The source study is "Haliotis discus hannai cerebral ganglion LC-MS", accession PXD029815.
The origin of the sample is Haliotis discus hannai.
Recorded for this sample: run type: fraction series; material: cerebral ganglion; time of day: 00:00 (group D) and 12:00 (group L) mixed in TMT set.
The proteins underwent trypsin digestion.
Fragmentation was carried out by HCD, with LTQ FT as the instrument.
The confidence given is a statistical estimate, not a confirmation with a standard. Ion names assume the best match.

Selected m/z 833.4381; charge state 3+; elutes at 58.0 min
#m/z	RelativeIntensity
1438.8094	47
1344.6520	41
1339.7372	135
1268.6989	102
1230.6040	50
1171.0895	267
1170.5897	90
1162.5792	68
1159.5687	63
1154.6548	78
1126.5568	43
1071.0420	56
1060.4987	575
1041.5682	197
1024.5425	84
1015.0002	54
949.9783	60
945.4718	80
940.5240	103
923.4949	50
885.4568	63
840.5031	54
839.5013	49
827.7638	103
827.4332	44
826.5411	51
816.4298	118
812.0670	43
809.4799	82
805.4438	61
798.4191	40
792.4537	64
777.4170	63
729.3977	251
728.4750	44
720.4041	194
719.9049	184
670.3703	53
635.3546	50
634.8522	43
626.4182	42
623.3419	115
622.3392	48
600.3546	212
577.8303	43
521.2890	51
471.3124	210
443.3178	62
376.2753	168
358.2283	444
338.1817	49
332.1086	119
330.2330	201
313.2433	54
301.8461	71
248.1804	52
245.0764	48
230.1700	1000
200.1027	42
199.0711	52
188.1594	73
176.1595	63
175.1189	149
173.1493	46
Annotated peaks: y(1) (175.1189) | intact tag (230.1700) | int. ED (245.0764) | a(1) (330.2330) | int. SED (332.1086) | y(2) (338.1817) | b(1) (358.2283) | a(2) (443.3178) | b(2) (471.3124) | y(6)++ (521.2890) | y(7)++ (577.8303) | b(3) (600.3546) | y(8)++ (634.8522) | y(8)++ isotope (635.3546) | y(9)++ (670.3703) | y(10)++ (719.9049) | y(10)++ isotope (720.4041) | b(4) (729.3977) | y(11)++ (777.4170) | y(4)-NH3 (792.4537) | b(5)-H2O (798.4191) | y(4) (809.4799) | b(5) (816.4298) | prec-H2O+++ (827.4332) | prec-NH3+++ (827.7638) | y(13)++ (885.4568) | y(5)-NH3 (923.4949) | y(5) (940.5240) | b(6) (945.4718) | y(14)++ (949.9783) | y(6)-NH3 (1024.5425) | y(6) (1041.5682) | b(7) (1060.4987) | y(16)++ (1071.0420) | y(7) (1154.6548) | b(8) (1159.5687) | b(9) (1230.6040) | y(8) (1268.6989) | y(9) (1339.7372) | b(10) (1344.6520) | y(10) (1438.8094)
Interpretation: (tmt)-QIEESEDVANLTMNK(tmt)YR
How sure: very strong
Mods: a TMT 6/10/11-plex tag on the N-terminus and a TMT 6/10/11-plex tag on K15; Monoisotopic mass: 2497.2888 Da; Error: +1.5 ppm; Intensity explained: 77%; Bond coverage: 15 of 16; From protein: Paramyosin (A0A286QYA2); Residues: 804-820; Observed mass: 2497.292 Da; Residues whose order the peaks leave open: N14-K15